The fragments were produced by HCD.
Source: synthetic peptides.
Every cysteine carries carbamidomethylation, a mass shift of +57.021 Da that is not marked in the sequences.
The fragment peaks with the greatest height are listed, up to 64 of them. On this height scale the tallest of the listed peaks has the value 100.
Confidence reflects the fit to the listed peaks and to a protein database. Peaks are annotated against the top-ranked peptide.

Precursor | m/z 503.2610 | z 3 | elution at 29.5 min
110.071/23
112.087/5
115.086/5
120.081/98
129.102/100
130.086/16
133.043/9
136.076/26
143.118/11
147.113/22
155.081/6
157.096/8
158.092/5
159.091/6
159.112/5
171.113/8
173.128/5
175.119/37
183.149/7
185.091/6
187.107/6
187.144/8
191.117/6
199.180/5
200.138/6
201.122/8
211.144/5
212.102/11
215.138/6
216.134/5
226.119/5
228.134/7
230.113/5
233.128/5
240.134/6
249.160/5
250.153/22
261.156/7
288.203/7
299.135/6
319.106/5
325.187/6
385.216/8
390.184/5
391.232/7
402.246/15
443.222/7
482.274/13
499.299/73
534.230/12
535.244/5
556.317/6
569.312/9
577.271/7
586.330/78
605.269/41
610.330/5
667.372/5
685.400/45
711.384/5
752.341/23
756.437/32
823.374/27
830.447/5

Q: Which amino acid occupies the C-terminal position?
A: R = arginine.

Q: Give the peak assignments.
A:
| m/z | ion |
|---|---|
| 175.119 | y1 |
| 288.203 | y2 |
| 402.246 | y3 |
| 499.299 | y4 |
| 250.153 | y4^2+ |
| 586.330 | y5 |
| 685.400 | y6 |
| 756.437 | y7 |
| 216.134 | b2 |
| 534.230 | b5 |
| 605.269 | b6 |
| 752.341 | b7 |
| 823.374 | b8 |
| 158.092 | y1-NH3 |
| 385.216 | y3-NH3 |
| 482.274 | y4-NH3 |
| 577.271 | a6 |
| 143.118 | AV-CO internal |
| 157.096 | SP-CO internal |
| 159.112 | VS-CO internal |
| 171.113 | AV internal |
| 185.091 | SP internal |
| 187.107 | VS internal |
| 200.138 | NL-CO internal |
| 212.102 | PN internal |
| 228.134 | NL internal |
| 299.135 | SPN internal |
| 319.106 | TGC internal |
| 325.187 | PNL internal |
| 112.087 | Imm-R-NH3 |
| 120.081 | Imm-F |
| 133.043 | Imm-C(cam) |

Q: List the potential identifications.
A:
* KSTGCAFAVSPNLR	99%

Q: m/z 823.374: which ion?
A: Identity of m/z 823.374: b8 - the first 8 residues (KSTGCAFA), charge 1+.

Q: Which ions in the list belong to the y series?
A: y1, y2, y3, y4, y5, y6 and y7.

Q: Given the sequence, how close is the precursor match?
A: The mass error is -0.1 ppm, as the calculated m/z is 503.2610.